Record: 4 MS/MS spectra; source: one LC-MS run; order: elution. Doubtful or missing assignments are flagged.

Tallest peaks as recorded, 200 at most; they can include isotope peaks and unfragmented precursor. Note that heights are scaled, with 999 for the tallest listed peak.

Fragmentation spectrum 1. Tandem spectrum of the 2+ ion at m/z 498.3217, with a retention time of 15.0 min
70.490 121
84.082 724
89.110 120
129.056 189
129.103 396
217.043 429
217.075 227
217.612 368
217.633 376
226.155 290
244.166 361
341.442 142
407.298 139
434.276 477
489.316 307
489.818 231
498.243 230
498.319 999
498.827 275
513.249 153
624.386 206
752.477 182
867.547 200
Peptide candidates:
1. KPAGAAKKPK | 0.80
Peak labels: immonium K-NH3 84.082, y9++ 434.276, y1-H2O 129.103, y2 244.166, precursor-H2O++ 489.316, b2 226.155, precursor-H2O++ 13C 489.818, b7 624.386, y9 867.547, b8 752.477

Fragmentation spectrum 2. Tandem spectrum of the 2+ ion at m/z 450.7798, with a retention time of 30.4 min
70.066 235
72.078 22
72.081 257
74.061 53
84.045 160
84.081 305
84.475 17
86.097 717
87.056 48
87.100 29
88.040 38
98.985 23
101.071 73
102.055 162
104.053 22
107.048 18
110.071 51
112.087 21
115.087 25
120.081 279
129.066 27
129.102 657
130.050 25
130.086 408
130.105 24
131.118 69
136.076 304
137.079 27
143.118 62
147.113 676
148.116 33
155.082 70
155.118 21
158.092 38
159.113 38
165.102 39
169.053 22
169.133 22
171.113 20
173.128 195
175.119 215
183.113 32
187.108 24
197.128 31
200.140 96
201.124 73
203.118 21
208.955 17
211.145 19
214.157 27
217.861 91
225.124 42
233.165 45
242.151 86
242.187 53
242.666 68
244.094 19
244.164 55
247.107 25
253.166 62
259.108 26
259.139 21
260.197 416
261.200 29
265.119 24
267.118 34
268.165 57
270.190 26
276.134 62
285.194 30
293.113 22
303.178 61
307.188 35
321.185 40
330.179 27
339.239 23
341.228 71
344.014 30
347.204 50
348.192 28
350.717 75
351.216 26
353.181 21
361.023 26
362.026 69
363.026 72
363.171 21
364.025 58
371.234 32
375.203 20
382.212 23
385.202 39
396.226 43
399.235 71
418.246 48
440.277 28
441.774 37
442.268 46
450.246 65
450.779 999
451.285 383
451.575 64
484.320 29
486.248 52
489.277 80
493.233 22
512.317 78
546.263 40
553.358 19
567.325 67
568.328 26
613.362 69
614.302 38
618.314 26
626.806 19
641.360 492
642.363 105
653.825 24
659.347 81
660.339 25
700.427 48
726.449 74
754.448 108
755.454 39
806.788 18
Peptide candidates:
1. KLEAQAIK | 0.25
2. LREIELK | 0.20
The evidence is split between these peptides.
Peak labels under the best match: precursor++ 450.779, immonium L/I 86.097, y1 147.113, y1-H2O 129.102, b6 641.360, y2 260.197, y1-NH3 130.086, immonium K-NH3 84.081, immonium E 102.055, immonium E-H2O 84.045, b7 754.448, b6 13C 642.363, a7 726.449, immonium Q 101.071, b2 242.187, b4 442.268, b6++ 321.185, b7 13C 755.454, precursor-H2O++ 441.774, y1 13C 148.116, b3 371.234, immonium L/I 13C 87.100, y2 13C 261.200, y1-H2O 13C 130.105

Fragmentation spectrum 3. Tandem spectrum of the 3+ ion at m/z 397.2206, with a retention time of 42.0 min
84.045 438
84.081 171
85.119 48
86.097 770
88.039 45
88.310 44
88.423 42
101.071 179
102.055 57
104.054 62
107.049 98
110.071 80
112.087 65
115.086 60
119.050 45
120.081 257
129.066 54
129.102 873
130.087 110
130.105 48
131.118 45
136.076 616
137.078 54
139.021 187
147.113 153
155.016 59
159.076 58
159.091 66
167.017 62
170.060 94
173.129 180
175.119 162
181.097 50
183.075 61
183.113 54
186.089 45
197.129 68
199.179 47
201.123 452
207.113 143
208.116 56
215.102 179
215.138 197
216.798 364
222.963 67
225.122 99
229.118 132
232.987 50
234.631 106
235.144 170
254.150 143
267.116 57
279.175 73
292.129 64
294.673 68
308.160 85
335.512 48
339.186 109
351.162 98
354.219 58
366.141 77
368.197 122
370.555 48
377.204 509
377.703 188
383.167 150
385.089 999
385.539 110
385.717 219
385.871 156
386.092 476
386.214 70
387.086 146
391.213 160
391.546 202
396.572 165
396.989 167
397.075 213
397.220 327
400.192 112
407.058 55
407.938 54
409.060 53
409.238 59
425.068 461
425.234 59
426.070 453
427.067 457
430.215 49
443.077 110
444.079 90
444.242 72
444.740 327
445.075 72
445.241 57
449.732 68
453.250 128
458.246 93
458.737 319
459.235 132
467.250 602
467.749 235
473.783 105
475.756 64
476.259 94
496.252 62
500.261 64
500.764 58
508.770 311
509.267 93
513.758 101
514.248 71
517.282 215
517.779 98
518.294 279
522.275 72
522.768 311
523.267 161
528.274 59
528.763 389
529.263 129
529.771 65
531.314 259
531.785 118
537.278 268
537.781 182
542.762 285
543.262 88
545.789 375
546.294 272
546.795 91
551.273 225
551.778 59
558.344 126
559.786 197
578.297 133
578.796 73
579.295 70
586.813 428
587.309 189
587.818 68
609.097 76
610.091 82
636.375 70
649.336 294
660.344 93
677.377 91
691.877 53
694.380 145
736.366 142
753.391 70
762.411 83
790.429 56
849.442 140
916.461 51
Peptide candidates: no confident match

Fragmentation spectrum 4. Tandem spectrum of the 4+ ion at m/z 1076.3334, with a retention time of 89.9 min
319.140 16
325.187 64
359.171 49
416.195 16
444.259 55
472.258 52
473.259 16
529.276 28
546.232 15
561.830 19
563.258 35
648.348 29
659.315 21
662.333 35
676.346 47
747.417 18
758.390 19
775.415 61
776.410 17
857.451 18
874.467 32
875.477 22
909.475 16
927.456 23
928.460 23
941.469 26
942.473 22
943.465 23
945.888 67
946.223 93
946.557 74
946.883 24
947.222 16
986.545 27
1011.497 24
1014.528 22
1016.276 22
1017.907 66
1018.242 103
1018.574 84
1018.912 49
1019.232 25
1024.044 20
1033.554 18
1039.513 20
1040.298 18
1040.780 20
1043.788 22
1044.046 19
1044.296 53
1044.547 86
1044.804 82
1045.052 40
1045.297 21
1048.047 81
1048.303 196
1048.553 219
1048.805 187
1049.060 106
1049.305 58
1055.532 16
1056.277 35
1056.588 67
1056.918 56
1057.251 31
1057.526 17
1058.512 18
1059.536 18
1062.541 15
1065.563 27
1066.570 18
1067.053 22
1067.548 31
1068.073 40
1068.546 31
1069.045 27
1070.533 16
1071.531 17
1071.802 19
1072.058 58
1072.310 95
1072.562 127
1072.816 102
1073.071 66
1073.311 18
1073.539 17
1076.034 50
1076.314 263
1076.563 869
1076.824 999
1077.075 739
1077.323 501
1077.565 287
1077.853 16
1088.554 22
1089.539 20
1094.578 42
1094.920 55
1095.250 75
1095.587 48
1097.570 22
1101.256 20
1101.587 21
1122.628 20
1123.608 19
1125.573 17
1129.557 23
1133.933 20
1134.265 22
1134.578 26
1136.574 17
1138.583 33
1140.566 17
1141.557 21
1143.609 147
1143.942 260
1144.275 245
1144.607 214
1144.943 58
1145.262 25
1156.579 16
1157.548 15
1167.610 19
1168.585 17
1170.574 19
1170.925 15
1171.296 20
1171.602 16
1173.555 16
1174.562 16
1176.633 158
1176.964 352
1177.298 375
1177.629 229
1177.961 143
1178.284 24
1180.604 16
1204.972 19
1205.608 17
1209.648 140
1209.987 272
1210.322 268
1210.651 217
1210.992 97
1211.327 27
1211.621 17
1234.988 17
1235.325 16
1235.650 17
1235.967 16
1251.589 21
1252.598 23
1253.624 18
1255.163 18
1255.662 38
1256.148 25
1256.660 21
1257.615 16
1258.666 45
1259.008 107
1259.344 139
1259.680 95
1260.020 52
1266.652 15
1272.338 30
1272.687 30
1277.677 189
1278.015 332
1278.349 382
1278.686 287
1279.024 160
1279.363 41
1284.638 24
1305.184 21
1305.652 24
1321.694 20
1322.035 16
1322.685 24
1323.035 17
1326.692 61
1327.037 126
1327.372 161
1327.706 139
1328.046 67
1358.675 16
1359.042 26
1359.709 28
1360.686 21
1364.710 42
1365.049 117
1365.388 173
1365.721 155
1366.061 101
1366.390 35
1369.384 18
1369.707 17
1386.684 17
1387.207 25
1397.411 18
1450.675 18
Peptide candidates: no reliable match

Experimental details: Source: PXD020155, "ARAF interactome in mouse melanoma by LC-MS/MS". organism=Mus musculus. Sample conditions: strain: NRAS-mutated mouse melanoma cells; material: cultured melanoma cells; medium: HAM F-12 with 10% fetal bovine serum; extract: anti-ARAF immunoprecipitation, on-bead tryptic digest. Digestion protease: trypsin. Recorded with HCD fragmentation (instrument: Q Exactive HF-X).